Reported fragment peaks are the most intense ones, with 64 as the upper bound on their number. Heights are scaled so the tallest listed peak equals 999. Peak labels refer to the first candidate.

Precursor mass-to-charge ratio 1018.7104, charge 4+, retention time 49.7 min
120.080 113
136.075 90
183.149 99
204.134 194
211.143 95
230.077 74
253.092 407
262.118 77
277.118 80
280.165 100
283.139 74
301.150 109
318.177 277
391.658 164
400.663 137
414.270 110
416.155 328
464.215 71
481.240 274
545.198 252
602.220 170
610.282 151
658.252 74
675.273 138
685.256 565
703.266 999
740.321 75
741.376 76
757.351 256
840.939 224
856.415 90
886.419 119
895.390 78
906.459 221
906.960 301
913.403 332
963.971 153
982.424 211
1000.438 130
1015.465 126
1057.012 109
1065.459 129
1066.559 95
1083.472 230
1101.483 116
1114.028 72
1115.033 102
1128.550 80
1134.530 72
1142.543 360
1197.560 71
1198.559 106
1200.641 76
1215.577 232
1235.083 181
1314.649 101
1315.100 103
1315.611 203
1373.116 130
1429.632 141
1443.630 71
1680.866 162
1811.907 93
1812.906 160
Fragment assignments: 204.13 y(2)+, 318.18 y(3)+, 481.24 y(4)+, 610.28 y(5)+, 757.35 y(6)+, 856.42 y(7)+, 1066.56 y(9)+, 1680.87 y(14)+, 840.94 y(14)++, 1811.91 y(15)+, 906.46 y(15)++, 963.97 y(16)++, 1057.01 y(17)++, 1114.03 y(18)++, 1142.54 y(19)++, 1235.08 y(21)++, 1315.10 y(22)++, 1429.63 y(24)++, 253.09 b(2)+, 416.16 b(3)+, 545.20 b(4)+, 602.22 b(5)+, 703.27 b(6)+, 400.66 b(7)++, 913.40 b(8)+, 1000.44 b(9)+, 1101.48 b(10)+, 1443.63 b(13)+, 301.15 y(3)-NH3+, 464.22 y(4)-NH3+, 740.32 y(6)-NH3+, 1197.56 y(20)-H2O++, 685.26 b(6)-H2O+, 391.66 b(7)-H2O++, 895.39 b(8)-H2O+, 982.42 b(9)-H2O+, 1083.47 b(10)-H2O+, 675.27 a(6)+, 183.15 PL-CO internal, 211.14 PL internal, 230.08 ND internal, 277.12 FE internal, 120.08 imm(F), 136.08 imm(Y), 906.96 y(15)++ isotope, 1315.61 y(22)++ isotope, 1812.91 y(15)+ isotope
Peptide call: DHYEGTPLSTLNDC(+57.02)GQGNWDMPYRPTPLVFEYNGK (prob. 0.99)
Chemical formula: C180H259N47O58S2; Calculated monoisotopic mass: 4070.8204 Da; Precursor mass error: -1.9 ppm; Share of listed intensity explained: 83%; Bond coverage: 25 of 34; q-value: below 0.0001; Observed mass: 4070.812 Da

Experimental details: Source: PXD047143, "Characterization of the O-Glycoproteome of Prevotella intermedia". Sample from Prevotella intermedia ATCC 25611 = DSM 20706. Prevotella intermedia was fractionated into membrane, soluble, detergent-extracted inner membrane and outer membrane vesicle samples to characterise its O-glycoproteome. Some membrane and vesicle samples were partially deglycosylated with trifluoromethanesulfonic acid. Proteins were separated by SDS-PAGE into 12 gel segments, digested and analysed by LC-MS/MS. Experimental condition: strain: ATCC 25611. Protein cleavage by trypsin. Instrument: Orbitrap Fusion Lumos.